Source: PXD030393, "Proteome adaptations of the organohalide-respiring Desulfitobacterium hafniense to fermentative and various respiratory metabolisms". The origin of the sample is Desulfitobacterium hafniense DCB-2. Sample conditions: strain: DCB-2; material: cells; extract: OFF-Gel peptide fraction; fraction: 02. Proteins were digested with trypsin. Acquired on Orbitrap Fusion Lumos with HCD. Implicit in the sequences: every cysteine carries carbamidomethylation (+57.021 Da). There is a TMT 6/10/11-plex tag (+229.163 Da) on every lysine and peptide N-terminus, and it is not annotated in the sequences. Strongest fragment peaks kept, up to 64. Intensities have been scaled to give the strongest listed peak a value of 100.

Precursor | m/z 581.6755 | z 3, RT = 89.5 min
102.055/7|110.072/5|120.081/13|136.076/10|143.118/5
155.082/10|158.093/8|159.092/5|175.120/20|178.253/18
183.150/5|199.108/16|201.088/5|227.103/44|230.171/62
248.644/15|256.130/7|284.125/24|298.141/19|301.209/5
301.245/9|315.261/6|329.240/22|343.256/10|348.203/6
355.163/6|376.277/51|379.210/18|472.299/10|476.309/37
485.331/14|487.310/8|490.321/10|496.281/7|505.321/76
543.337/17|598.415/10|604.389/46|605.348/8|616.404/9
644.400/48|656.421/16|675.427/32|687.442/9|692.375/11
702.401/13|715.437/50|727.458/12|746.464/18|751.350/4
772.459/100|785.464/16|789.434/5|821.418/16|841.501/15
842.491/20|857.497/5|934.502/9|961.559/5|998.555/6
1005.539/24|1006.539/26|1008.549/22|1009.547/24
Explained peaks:
m/z 376.277: y1
m/z 490.321: y2
m/z 605.348: y3
m/z 702.401: y4
m/z 789.434: y5
m/z 301.209: b1
m/z 485.331: b3
m/z 598.415: b4
m/z 727.458: b5
m/z 841.501: b6
m/z 998.555: y7-H2O
m/z 102.055: imm(E)
m/z 230.171: cleaved tag
Leading candidate: ALALENISPDNK
Match probability: 90%
Mods: only the fixed ones
Monoisotopic mass: 1741.9980 Da
Mass error: +3.8 ppm
Matched intensity: 18%
Bond coverage: 10 of 11
Residues the ladder does not order: L2-A3
Apparently also in the isolation window: VFPAAGPEAAVEK, 3+, precursor 582.01. Ions: b2 476.309, y2 505.321, y3 604.389, b4 644.400, y4 675.427, b5 715.437, y5 746.464, b6 772.459